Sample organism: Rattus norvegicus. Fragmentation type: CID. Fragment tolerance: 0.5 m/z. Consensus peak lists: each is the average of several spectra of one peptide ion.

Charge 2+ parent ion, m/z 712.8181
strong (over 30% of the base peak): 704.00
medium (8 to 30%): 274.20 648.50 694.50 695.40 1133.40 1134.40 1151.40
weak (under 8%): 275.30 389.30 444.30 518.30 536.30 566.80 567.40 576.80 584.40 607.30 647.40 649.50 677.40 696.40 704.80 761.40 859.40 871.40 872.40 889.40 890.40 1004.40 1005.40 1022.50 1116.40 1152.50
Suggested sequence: EYKDQNEEDVR
Probability correct: 0.99
Modifications: none
Molecular formula: C58H89N17O25
Matched intensity: 74%
Cleavages seen: 5 of 10
Peak assignments:
274.20	y2
1004.40	y8
566.80	y9^2
648.50	y10^2
536.30	b4
1151.40	b9
872.40	y7-NH3
1133.40	b9-H2O
704.00	parent-H2O^2
1005.40	y8 isotope
1152.50	b9 isotope